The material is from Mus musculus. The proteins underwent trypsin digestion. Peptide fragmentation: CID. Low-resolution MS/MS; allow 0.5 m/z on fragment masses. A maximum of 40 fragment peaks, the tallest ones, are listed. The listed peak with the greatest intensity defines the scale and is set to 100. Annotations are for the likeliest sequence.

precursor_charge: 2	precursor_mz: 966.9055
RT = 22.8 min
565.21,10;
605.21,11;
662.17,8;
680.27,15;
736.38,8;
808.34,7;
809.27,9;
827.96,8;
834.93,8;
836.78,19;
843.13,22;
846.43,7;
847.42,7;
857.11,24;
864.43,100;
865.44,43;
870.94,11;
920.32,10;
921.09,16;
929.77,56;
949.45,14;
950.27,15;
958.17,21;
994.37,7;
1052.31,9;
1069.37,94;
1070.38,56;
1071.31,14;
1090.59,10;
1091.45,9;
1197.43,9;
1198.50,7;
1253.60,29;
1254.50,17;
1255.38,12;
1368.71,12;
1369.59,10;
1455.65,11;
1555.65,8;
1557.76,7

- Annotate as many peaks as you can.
    864.43 b_7
  1069.37 y_10
  1070.38 y_10 isotope
  929.77 b_16++
  865.44 b_7 isotope
  1253.60 b_10
  843.13 y_15++ or y_8
  958.17 parent-H2O++
  1254.50 b_10 isotope
  680.27 y_7
  1368.71 b_11
  1455.65 b_12
  565.21 y_6
  1090.59 b_9
  1369.59 b_11 isotope
  1197.43 y_11
  736.38 b_6
  662.17 y_7-H2O
  1555.65 y_14
  846.43 b_7-H2O
  1198.50 y_11 isotope

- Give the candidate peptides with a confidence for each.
  1. TFETKEQPEYDSTDGEG	firm